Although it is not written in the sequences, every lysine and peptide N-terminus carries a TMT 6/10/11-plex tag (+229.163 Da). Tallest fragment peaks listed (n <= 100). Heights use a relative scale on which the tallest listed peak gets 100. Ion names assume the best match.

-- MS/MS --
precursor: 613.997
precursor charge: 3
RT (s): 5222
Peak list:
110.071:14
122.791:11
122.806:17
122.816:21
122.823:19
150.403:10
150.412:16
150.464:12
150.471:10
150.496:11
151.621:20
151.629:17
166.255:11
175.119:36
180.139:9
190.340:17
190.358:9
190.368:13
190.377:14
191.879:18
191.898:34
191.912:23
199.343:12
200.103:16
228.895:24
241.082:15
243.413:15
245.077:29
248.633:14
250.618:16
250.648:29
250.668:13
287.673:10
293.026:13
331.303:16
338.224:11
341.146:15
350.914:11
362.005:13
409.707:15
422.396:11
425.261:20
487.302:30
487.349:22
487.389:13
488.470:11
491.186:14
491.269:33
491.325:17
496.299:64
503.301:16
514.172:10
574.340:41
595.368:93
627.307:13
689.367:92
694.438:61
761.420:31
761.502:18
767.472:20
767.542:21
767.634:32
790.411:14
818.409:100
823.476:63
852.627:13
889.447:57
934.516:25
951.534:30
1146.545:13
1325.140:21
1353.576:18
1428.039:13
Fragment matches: 110.071 [imm(H)], 175.119 [y1], 200.103 [int AQ], 245.077 [int DQ[Deamidated]], 425.261 [y3], 496.299 [y4], 503.301 [b3], 574.340 [b4], 595.368 [y5], 689.367 [b5], 694.438 [y6], 790.411 [a6], 818.409 [b6], 823.476 [y7], 889.447 [b7], 934.516 [y8-NH3], 951.534 [y8], 1146.545 [b9]
Interpretation: TATADQ[Deamidated]AQEVVAHIR 0.99
Chemical formula: C75[13C]4H131N22[15N]O27
Calculated mass: 1838.9689 Da
Share of listed intensity explained: 46%
From protein: Triosephosphate isomerase (tpiA, A0A0J6UPB2)
Location: 177-191

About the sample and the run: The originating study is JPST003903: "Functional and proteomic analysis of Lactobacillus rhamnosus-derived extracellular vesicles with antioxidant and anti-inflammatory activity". Sample source (organism): Lacticaseibacillus rhamnosus. Experimental condition: strain: BS-Pro-8 (KCTC 15876BP); material: bacterial vesicles (extracellular vesicles and cell-derived vesicles, pooled); method: TMT 6-plex, nano-LC C18, Orbitrap Exploris 480; tmt channels: extracellular vesicles and cell-derived vesicles. Protease: trypsin. Fragmentation: HCD.